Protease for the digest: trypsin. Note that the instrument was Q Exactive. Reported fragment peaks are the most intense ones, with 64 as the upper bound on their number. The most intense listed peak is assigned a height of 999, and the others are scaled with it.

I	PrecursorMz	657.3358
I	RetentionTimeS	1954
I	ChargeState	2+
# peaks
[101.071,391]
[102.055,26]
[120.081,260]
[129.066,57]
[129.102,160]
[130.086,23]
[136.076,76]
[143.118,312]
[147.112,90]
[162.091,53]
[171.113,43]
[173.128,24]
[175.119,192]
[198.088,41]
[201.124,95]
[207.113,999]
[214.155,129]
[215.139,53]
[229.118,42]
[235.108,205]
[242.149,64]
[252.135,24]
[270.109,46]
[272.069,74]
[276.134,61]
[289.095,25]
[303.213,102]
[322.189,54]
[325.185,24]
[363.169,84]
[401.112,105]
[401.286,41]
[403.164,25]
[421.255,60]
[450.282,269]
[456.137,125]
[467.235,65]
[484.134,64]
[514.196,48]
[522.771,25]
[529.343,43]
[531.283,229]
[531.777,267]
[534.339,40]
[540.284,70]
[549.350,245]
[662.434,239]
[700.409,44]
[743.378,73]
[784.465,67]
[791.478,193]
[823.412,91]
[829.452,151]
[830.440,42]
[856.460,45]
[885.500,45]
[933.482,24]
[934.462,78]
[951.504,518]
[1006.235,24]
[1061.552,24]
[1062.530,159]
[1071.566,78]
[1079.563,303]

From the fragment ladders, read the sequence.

The uncharged mass of the precursor at m/z 657.3358 (2+) is 1312.657 Da.

y series, read from the C-terminus, beginning at water plus a proton (19.018):
y1 147.112: +128.094 = K
y2 303.213: +156.101 = R
y3 450.282: +147.069 = F
y4 549.350: +99.068 = V
y5 662.434: +113.084 = L/I
y6 791.478: +129.044 = E
y7 951.504: +160.026 = C(+57.02)
y8 1079.563: +128.059 = Q
Mass difference, last y ion to MH+: 234.10 = maybe A + Y, or F + S, or H + P; order not shown

The b ladder begins at 1.007 (a proton) and is read from the N-terminus:
b2 235.108: +234.101 = maybe A + Y, or F + S, or H + P; order not shown
b3 363.169: +128.061 = Q

Partial sequence: [234.101 Da]QC[Carbamidomethyl]ELVFRK. L is written for L/I.

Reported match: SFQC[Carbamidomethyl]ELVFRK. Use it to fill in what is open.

- SF: calculated 234.100, observed 234.101
The peptide's calculated mass is 1312.660 Da.

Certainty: near certain, 99%
Peak labels: {"101.071": "imm(Q)", "102.055": "imm(E)", "120.081": "imm(F)", "129.102": "y1-H2O", "130.086": "y1-NH3", "147.112": "y1", "207.113": "a2", "235.108": "b2", "276.134": "int. FQ", "289.095": "int. QC[Carbamidomethyl]", "303.213": "y2", "363.169": "b3", "403.164": "int. C[Carbamidomethyl]EL", "450.282": "y3", "531.283": "y8-H2O^2", "531.777": "y8-NH3^2", "540.284": "y8^2", "549.350": "y4", "662.434": "y5", "791.478": "y6", "951.504": "y7", "1061.552": "y8-H2O", "1062.530": "y8-NH3", "1079.563": "y8"}